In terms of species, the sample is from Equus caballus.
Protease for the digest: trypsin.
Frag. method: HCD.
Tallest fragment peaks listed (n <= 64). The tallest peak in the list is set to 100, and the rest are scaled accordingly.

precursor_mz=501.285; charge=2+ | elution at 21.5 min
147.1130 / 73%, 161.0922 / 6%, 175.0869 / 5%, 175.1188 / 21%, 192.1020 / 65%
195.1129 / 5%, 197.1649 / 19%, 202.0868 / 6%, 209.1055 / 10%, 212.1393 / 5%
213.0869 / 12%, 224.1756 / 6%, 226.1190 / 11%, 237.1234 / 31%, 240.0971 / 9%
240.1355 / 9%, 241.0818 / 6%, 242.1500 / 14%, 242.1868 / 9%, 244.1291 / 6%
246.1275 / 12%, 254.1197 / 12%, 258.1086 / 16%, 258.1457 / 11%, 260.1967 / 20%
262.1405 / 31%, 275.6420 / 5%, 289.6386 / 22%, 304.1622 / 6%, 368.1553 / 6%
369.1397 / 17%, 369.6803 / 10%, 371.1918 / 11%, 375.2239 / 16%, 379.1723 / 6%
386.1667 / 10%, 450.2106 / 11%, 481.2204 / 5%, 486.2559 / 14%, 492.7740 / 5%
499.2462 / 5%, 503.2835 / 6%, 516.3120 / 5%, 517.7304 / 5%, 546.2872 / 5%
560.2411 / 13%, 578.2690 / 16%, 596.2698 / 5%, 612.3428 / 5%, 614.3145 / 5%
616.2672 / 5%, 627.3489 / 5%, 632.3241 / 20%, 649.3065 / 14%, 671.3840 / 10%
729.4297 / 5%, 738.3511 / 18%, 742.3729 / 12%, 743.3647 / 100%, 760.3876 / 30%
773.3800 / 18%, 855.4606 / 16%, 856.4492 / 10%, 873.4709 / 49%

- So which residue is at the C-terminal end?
  Lysine, written K.

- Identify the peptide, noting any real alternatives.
  KLQEQLDK
How sure: 99%

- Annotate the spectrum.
  147.11 (y1), 262.14 (y2), 375.22 (y3), 503.28 (y4), 632.32 (y5), 760.39 (y6), 873.47 (y7), 242.19 (b2), 627.35 (b5), 855.46 (b7), 244.13 (y2-H2O), 486.26 (y4-NH3), 614.31 (y5-H2O), 742.37 (y6-H2O), 743.36 (y6-NH3), 856.45 (y7-NH3), 224.18 (b2-H2O), 492.77 (p-NH3²⁺), 240.10 (int QE-H2O), 242.15 (int LQ), 258.11 (int QE), 368.16 (int QEQ-H2O), 371.19 (int LQE), 386.17 (int QEQ)